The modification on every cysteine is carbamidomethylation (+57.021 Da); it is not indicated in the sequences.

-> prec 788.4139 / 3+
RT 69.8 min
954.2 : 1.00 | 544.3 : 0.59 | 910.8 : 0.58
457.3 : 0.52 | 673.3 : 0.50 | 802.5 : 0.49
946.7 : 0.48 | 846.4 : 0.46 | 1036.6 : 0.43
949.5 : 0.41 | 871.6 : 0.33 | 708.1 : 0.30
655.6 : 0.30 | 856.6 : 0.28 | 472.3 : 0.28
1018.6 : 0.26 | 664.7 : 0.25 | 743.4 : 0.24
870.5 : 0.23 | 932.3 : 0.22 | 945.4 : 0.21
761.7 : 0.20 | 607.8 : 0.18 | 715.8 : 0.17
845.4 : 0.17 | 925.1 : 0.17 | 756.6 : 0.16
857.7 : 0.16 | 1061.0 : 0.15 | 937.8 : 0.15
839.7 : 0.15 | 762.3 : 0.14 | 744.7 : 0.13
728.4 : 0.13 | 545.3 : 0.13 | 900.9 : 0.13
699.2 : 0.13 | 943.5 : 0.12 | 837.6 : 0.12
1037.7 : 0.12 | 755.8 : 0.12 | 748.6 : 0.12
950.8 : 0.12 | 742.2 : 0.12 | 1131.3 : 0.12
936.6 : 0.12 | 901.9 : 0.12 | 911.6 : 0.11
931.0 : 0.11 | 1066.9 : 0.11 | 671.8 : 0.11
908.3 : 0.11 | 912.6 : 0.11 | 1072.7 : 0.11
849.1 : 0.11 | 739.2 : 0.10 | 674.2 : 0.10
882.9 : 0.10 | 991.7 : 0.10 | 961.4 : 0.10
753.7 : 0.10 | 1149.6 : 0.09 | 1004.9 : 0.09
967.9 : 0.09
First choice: KTLEPLYQQLLSFEESPQGR
Reliability: 99%
Mods: none | Elemental formula: C106H167N27O34 | Theoretical neutral mass: 2362.2169 Da | Precursor mass error: +1.3 ppm | Matched intensity: 52% | Backbone bonds with an ion: 9 of 19 | Order taken from the database: K1-E4, P5-Y7, Q8-L10, P17-R20
Assignments:
954.2 b16 2+
544.3 y5
910.8 b15 2+
457.3 y4
673.3 y6
802.5 y7
946.7 y16 2+
846.4 b14 2+
1036.6 y9
949.5 y8
708.1 b12 2+
655.6 b11-H2O 2+
472.3 b4
664.7 b11 2+
845.4 b7
545.3 y5 isotope
1037.7 y9 isotope
674.2 y6 isotope
1149.6 y10

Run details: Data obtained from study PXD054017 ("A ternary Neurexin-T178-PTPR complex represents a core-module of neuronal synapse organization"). Organisms in this study: Mus musculus and Rattus norvegicus. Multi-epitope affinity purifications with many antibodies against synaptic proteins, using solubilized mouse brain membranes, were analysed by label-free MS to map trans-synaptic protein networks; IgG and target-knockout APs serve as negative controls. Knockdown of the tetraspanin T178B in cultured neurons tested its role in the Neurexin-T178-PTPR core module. Sample details: material: brain membrane fraction; genotype: NRX3 knockout; treatment: affinity purification with anti-NRX3; method: Orbitrap Elite, CID top10. The digestion used trypsin. Ion dissociation was performed by CID. MS2 resolution: low (0.5 m/z tolerance).